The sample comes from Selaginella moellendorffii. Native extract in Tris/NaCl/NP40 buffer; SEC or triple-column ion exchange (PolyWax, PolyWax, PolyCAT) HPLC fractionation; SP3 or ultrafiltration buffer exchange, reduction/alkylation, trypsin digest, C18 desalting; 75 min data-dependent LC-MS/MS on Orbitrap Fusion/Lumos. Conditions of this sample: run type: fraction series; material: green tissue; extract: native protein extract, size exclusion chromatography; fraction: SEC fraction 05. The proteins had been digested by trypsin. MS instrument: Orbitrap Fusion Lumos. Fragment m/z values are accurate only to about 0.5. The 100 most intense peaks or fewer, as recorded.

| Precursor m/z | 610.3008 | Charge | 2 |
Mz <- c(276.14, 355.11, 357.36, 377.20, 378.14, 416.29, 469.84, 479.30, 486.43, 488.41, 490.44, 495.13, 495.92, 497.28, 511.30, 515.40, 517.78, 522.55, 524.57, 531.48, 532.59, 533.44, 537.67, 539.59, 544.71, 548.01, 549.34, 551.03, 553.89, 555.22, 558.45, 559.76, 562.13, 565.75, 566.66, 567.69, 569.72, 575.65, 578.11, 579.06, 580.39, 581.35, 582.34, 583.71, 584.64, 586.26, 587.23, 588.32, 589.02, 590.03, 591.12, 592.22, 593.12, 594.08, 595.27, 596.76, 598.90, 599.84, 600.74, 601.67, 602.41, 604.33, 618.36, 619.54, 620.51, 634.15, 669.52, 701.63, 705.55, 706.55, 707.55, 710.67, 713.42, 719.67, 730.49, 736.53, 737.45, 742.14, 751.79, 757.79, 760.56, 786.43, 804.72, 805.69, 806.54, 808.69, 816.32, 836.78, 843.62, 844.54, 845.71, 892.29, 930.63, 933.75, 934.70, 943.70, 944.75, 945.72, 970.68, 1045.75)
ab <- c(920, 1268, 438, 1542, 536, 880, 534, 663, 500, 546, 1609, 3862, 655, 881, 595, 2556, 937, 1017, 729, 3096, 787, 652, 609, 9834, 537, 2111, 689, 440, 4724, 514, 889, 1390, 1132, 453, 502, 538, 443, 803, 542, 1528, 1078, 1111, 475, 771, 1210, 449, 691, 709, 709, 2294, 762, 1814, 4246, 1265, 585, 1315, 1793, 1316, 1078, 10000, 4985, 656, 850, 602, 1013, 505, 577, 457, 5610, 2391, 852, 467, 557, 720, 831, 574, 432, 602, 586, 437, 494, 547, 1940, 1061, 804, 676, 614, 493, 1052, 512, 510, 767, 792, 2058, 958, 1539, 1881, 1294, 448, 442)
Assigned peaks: y3 +SDR (377.20), y4 +L (490.44), y5 +Q (618.36), y6 +S (705.55), y7 +V (804.72), y8 +E (933.75), y9²⁺ +Q (531.48), b4 (416.29), b5 +V (515.40), b6 +S (602.41), b7 +Q (730.49), b8 +L (843.62), b9 +S (930.63), b10 +D (1045.75), b7-NH3 (713.42), precursor-H2O²⁺ (601.67), y3 isotope (378.14), y6 isotope (706.55), y7 isotope (805.69), b8 isotope (844.54), y8 isotope (934.70)
Putative peptide: ASQEVSQLSDR
Assignment confidence: 0.99
Molecular formula: C48H82N16O21
Bond coverage: 9 of 10
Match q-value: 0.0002
Neutral mass: 1218.587 Da
Order taken from the database: A1-S2